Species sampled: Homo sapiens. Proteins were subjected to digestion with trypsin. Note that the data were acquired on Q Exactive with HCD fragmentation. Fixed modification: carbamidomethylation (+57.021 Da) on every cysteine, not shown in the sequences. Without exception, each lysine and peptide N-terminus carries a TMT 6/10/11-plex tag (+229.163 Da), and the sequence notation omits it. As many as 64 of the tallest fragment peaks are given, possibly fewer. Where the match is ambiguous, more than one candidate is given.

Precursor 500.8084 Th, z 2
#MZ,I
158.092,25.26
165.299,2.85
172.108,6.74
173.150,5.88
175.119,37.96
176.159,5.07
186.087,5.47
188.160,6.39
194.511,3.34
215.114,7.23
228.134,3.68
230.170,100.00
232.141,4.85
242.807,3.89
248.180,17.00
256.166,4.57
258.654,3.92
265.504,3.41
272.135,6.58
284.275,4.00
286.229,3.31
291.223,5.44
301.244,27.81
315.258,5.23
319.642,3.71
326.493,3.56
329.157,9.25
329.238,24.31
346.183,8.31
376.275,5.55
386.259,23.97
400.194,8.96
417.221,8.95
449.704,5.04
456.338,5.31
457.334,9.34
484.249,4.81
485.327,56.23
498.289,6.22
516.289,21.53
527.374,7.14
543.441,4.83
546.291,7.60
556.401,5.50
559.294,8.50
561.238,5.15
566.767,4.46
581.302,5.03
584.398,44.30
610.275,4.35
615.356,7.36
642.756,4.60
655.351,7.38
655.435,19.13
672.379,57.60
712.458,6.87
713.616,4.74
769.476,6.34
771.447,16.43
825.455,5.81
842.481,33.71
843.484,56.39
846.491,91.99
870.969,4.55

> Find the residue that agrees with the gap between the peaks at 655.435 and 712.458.
Gap of 57.023 observed, consistent with residue mass 57.021 for glycine (G).

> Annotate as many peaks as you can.
175.119,y1
232.141,y2
346.183,y4
417.221,y5
516.289,y6
615.356,y7
672.379,y8
329.238,b1
386.259,b2
485.327,b3
584.398,b4
655.435,b5
712.458,b6
769.476,b7
158.092,y1-NH3
215.114,y2-NH3
272.135,y3-NH3
329.157,y4-NH3
400.194,y5-NH3
655.351,y8-NH3
301.244,a1
457.334,a3
556.401,a4
186.087,internal AGG
228.134,internal VAG
256.166,internal GVV
230.170,cleaved tag

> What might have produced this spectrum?
VGVVAGGGR, almost certain, 99%

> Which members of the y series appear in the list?
y1, y2, y4, y5, y6, y7 and y8.

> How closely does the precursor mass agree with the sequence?
The m/z should be 500.8087 in theory, so the error is -0.6 ppm.